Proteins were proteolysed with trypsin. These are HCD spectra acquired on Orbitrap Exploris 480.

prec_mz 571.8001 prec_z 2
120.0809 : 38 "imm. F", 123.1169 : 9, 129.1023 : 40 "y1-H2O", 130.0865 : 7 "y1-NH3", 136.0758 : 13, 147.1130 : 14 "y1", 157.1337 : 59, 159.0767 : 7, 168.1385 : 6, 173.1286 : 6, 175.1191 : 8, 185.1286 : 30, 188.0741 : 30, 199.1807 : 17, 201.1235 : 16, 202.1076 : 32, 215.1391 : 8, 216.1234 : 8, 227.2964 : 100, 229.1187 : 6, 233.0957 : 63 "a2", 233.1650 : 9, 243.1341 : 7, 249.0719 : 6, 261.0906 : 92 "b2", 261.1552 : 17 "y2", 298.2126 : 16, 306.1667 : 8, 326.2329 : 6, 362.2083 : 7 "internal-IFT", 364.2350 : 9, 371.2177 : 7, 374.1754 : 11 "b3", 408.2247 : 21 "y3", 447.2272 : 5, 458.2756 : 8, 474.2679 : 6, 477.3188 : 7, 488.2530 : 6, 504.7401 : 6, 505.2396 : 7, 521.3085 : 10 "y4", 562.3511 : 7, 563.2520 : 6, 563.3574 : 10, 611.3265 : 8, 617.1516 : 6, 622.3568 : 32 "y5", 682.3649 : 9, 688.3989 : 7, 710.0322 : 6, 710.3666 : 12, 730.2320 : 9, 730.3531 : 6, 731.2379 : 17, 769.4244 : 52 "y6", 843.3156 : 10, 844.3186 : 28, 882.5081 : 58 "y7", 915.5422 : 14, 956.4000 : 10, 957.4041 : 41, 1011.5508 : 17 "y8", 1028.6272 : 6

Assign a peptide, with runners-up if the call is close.
MEIFTLFNK (confidence 0.99)

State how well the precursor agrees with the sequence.
Theoretical m/z 571.7994; mass error +1.3 ppm.